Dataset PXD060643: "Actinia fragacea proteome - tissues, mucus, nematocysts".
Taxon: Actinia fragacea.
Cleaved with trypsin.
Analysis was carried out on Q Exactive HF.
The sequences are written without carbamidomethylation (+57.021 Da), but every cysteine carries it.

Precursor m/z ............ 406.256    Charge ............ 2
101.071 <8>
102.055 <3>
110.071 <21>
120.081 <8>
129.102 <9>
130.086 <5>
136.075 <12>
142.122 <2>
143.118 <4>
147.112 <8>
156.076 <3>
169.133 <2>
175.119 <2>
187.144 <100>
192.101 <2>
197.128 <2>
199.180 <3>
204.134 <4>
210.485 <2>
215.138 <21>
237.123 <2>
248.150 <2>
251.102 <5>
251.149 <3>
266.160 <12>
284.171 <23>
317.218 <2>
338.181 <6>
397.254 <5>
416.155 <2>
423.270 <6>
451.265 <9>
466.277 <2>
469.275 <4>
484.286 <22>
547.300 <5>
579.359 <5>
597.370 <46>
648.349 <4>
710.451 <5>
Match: TLLSIHK (prob. 40%); else TLISIHK (prob. 40%); else TLLSLHK (prob. 20%)
Precursor neutral mass: 810.497 Da
Ion assignments (first sequence): y1 147.112, y2 284.171, y3 397.254, y4 484.286, y5 597.370, y6 710.451, b2 215.138, y1-H2O 129.102, y1-NH3 130.086, y2-H2O 266.160, y4-H2O 466.277, y5-H2O 579.359, b2-H2O 197.128, a2 187.144, int(IH) 251.149, int(SIH) 338.181, int(LSIH) 451.265, Imm-H 110.071